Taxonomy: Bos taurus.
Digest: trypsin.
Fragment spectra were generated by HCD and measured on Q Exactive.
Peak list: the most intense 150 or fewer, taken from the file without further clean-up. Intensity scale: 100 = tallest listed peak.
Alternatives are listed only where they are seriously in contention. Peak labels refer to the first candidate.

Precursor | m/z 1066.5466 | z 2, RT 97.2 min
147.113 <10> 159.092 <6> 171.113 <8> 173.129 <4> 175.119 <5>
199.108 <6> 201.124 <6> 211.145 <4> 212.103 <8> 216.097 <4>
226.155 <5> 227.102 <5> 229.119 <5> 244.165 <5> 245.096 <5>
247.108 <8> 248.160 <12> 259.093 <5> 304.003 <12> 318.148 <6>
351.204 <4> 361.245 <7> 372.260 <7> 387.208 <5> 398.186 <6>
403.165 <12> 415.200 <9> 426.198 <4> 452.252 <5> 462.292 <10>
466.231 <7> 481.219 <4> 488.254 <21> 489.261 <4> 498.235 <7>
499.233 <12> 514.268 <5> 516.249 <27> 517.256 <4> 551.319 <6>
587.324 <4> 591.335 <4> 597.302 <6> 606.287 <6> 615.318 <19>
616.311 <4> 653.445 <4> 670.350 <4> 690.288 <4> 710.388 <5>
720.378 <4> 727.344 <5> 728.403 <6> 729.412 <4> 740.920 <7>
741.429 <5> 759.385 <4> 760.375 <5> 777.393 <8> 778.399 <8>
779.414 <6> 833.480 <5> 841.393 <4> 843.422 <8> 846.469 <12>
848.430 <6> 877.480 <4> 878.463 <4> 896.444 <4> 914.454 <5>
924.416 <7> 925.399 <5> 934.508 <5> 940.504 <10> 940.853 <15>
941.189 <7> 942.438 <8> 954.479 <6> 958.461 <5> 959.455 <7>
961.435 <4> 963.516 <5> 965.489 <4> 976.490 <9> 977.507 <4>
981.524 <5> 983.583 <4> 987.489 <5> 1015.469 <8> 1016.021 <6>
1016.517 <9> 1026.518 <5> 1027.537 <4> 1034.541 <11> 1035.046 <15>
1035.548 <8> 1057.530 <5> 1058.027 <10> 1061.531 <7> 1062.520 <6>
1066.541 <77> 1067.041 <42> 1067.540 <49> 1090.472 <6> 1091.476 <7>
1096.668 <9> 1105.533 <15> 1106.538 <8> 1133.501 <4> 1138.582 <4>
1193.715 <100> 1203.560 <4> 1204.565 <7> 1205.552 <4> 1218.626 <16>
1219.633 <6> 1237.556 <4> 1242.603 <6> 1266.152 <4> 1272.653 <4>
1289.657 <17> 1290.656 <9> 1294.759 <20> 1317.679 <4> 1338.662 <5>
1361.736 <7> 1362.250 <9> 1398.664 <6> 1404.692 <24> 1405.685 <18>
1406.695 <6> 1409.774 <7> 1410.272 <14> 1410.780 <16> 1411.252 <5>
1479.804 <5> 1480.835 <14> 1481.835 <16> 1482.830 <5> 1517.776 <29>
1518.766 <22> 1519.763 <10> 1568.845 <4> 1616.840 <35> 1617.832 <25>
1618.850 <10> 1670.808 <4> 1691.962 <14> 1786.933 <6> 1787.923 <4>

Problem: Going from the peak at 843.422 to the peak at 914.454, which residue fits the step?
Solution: The observed gap, 71.032, agrees with the residue mass of alanine (A), 71.037.

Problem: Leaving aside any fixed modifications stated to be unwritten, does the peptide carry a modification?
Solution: Yes, it is modified: oxidation on M3.

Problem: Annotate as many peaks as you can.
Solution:
147.11 → y1 +K
248.16 → y2 +T
361.25 → y3 +I
462.29 → y4 +T
591.34 → y5 +E
720.38 → y6 +E
848.43 → y7 +Q
976.49 → y8 +Q
1105.53 → y9 +E
1218.63 → y10 +L
1289.66 → y11 +A
1404.69 → y12 +D
1517.78 → y13 +L
759.39 → y13 2+
1616.84 → y14 +V
1786.93 → y16 +GI
1016.02 → y18 2+ +PM(ox)
199.11 → b2 +TP
403.17 → b4 +M(ox)G
516.25 → b5 +I
615.32 → b6 +V
728.40 → b7 +L
843.42 → b8 +D
914.45 → b9 +A
1027.54 → b10 +L
1670.81 → b15
959.46 → y8-NH3
452.25 → b5-CH4SO
498.24 → b5-H2O
551.32 → b6-CH4SO
597.30 → b6-H2O
710.39 → b7-H2O
896.44 → b9-H2O
1138.58 → b11-H2O
171.11 → a2
318.15 → a3
488.25 → a5
587.32 → a6
1034.54 → parent-CH4SO 2+
1057.53 → parent-H2O 2+
1058.03 → parent-NH3 2+
1066.54 → parent 2+
415.20 → PM(ox)GI internal
514.27 → PM(ox)GIV internal
489.26 → a5 iso1
517.26 → b5 iso1
729.41 → b7 iso1
1016.52 → y18 2+ iso1
1035.05 → parent-CH4SO 2+ iso1
1035.55 → parent-CH4SO 2+ iso2
1067.04 → parent 2+ iso1
1067.54 → parent 2+ iso2
1106.54 → y9 iso1
1219.63 → y10 iso1
1290.66 → y11 iso1
1405.69 → y12 iso1
1406.70 → y12 iso2
1617.83 → y14 iso1
1787.92 → y16 iso1

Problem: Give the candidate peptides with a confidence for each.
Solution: TPM(ox)GIVLDALEQQEETITK (confidence 0.99)
Probable second peptide in the scan: HLEPEPEEEIIAEDYDDDPVDYEATRLEGLPPSWYK/4 at m/z 1065.75, with b5 606.29, y6 777.39, b9 1090.47, b10 1203.56